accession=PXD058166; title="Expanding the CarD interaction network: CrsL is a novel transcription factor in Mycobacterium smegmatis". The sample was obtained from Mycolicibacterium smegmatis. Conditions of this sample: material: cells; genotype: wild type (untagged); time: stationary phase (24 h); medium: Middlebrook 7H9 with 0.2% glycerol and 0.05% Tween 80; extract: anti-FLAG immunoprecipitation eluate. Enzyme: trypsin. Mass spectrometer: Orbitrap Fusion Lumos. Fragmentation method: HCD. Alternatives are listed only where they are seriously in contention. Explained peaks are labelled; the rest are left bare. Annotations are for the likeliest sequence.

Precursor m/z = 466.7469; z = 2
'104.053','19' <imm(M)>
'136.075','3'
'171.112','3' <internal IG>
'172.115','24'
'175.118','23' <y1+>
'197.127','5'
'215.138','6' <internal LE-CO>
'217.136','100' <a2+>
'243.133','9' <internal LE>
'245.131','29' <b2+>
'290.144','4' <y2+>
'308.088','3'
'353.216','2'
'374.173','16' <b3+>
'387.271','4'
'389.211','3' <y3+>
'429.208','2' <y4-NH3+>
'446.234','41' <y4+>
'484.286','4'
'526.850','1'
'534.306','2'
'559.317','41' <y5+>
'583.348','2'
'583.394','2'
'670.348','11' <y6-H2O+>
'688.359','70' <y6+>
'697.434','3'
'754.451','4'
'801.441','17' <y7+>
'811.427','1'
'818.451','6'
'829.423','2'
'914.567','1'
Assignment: MLEIGVDR
Assignment confidence: near certain
Modifications: none | Theoretical neutral mass: 931.4797 Da | Backbone bonds with an ion: 7 of 7 | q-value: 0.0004